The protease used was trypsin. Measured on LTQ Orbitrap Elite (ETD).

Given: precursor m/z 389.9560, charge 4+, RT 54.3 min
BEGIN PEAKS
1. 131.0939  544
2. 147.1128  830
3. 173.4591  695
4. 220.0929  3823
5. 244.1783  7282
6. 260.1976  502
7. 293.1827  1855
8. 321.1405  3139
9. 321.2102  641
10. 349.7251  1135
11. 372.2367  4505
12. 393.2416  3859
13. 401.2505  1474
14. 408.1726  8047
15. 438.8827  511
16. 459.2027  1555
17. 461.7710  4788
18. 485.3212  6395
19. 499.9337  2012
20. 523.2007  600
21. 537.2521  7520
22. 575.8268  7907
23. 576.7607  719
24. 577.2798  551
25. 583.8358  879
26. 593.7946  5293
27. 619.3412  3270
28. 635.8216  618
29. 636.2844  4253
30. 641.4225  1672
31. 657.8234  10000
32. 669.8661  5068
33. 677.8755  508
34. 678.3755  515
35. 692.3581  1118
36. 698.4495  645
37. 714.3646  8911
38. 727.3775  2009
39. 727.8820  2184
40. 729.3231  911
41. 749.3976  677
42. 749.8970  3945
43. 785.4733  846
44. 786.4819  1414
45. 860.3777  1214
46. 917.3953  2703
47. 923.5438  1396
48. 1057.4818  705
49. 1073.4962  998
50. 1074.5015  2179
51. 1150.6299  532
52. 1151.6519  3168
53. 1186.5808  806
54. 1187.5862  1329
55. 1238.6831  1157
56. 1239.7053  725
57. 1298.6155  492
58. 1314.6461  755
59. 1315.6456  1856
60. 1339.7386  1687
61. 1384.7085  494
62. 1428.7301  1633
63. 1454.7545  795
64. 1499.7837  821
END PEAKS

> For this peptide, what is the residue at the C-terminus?
K, that is, lysine.

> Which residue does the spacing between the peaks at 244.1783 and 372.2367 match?
The gap is 128.0584, which matches glutamine (Q), residue mass 128.0586.

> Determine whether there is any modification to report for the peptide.
No reportable modification.

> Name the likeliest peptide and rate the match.
SDTSDIHSGRLQLK (prob. 0.99)

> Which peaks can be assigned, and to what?
131.0939 [z1+], 147.1128 [y1+], 220.0929 [c2+], 244.1783 [z2+], 260.1976 [y2+], 321.1405 [c3+], 349.7251 [z6++], 372.2367 [z3+], 393.2416 [z7++], 408.1726 [c4+], 438.8827 [c12+++], 459.2027 [c9++], 461.7710 [z8++], 485.3212 [z4+], 523.2007 [c5+], 537.2521 [c10++], 575.8268 [z10++], 593.7946 [c11++], 619.3412 [z11++], 636.2844 [c6+], 641.4225 [z5+], 657.8234 [c12++], 669.8661 [z12++], 698.4495 [z6+], 714.3646 [c13++], 727.3775 [z13++], 727.8820 [z13++ isotope], 785.4733 [z7+], 786.4819 [z7+H+], 860.3777 [c8+], 917.3953 [c9+], 923.5438 [z8+H+], 1073.4962 [c10+], 1151.6519 [z10+H+], 1186.5808 [c11+], 1238.6831 [z11+H+], 1314.6461 [c12+], 1339.7386 [z12+H+], 1454.7545 [z13+H+]

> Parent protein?
NEDD4-like E3 ubiquitin-protein ligase WWP1 (Wwp1, Q8BZZ3), residues 8 to 21.

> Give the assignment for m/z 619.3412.
The peak at m/z 619.3412 is the ion z11++, which here means the last 11 residues (SDIHSGRLQLK), charge 2+.